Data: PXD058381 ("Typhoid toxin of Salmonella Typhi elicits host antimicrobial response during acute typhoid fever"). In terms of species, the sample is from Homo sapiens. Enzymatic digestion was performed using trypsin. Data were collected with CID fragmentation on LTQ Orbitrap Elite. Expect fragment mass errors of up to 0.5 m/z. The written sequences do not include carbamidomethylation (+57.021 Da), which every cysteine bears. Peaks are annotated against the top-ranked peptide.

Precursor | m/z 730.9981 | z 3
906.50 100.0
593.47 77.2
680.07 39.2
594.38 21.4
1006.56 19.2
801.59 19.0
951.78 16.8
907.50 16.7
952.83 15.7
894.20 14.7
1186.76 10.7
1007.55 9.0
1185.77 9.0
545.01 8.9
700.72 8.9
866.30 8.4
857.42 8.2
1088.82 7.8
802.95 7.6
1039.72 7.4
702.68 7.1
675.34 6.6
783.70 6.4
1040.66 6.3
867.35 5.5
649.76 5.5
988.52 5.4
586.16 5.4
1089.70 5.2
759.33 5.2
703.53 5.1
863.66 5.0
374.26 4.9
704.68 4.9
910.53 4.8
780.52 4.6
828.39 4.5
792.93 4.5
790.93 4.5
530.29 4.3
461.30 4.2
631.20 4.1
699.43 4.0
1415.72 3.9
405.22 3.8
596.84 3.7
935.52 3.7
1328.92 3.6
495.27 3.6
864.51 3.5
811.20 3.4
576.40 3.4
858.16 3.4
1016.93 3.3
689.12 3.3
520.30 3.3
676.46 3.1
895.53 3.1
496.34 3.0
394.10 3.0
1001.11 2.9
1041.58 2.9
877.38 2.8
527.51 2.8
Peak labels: 461.30 -> y4, 863.66 -> y7, 1088.82 -> y9, 545.01 -> y9++, 1185.77 -> y10, 593.47 -> y10++, 1415.72 -> y12, 894.20 -> y15++, 951.78 -> y16++, 405.22 -> b3, 877.38 -> b7, 1006.56 -> b8, 866.30 -> b14++, 988.52 -> b8-H2O, 801.59 -> b13++ or y13++, 864.51 -> y7 iso1, 1007.55 -> b8 iso1, 1089.70 -> y9 iso1
Potential peptides:
1) CEDGKWTEPPKCIEGQEK: 0.99
Mods: only the fixed ones
Theoretical neutral mass: 2189.9722 Da
Share of listed intensity explained: 37%
Organism: Homo sapiens
Stretches of unproven order: C1-E2, G4-W6, P10-K11, C12-E14, G15-K18